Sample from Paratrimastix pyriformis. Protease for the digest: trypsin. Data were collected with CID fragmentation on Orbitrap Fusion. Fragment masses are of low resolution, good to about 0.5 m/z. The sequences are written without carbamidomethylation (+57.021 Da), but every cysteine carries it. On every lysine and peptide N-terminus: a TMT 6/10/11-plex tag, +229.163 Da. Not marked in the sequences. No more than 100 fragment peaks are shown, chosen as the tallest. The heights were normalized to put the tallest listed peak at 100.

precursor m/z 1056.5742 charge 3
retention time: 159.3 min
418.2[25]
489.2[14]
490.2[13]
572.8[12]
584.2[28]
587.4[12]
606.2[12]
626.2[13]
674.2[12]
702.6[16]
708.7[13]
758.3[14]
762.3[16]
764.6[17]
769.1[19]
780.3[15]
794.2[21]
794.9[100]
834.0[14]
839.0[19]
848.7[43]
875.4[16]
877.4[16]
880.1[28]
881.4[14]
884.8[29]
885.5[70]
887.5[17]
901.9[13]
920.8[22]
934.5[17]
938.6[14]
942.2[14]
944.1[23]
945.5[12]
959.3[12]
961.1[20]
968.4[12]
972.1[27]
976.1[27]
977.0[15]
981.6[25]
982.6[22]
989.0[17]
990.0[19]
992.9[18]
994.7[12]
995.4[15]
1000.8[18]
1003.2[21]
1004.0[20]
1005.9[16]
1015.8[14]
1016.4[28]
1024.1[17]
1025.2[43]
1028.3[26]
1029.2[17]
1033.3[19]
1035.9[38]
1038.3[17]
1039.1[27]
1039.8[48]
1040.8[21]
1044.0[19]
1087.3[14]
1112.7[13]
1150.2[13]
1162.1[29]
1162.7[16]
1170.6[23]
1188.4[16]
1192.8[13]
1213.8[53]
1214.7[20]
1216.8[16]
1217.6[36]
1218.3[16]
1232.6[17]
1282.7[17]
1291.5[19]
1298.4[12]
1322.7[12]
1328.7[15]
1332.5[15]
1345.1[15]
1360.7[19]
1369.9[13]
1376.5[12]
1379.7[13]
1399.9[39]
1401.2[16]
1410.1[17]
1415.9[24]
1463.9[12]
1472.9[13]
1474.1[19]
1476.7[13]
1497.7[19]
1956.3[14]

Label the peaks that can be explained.
y3 +WGR: 418.2
y4 +A: 489.2
y8: 887.5
y12: 1213.8
y13 +D: 1328.7
y14 +A: 1399.9
y17²⁺ +PQA: 848.7
y18²⁺ +G: 877.4
b10: 1216.8
b13 +GAA: 1415.9
b14 +G: 1472.9
b17²⁺ +PQA: 885.5
b18²⁺ +A: 920.8
b30²⁺: 1497.7
y12 13C: 1214.7

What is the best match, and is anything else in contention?
- ALGLPLPPVEGAAGPQAADPGTAEGLVAWGR: 0.99

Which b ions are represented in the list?
b10, b13, b14, b17, b18 and b30.